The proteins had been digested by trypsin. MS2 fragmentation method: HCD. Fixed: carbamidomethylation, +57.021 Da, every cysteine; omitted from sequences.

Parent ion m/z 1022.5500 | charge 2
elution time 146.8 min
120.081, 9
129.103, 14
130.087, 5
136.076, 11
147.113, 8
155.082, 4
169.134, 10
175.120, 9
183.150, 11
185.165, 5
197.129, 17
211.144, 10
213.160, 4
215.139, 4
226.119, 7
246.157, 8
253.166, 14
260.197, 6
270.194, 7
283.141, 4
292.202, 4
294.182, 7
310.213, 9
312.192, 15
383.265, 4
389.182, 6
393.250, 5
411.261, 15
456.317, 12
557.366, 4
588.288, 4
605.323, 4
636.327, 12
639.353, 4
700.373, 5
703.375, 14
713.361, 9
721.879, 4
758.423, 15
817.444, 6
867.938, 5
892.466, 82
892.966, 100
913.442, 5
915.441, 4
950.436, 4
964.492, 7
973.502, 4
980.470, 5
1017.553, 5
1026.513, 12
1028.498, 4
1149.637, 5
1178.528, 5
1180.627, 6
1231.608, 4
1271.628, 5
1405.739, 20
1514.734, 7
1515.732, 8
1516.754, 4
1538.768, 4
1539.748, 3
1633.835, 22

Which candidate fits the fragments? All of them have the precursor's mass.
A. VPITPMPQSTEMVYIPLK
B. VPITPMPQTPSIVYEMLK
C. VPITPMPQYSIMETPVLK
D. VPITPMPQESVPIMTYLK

VPITPMPQYSIMETPVLK, listed as C.

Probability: 99%
Peaks accounted for:
  1633.84 y14
  1405.74 y12
  197.13 b2
  411.26 b4
  312.19 internal PIT
  703.38 y12 2+
  129.10 y1-H2O
  456.32 y4
  136.08 immonium Y
  169.13 a2
  310.21 b3
  147.11 y1
  294.18 internal PIT-H2O
  964.49 y17-NH3 2+
  1180.63 y10
  260.20 y2
  817.44 y7
  389.18 internal PQY
  1017.55 y9
  130.09 y1-NH3
  867.94 y15 2+
  393.25 b4-H2O
  557.37 y5
  292.20 b3-H2O
  639.35 b6
  383.27 a4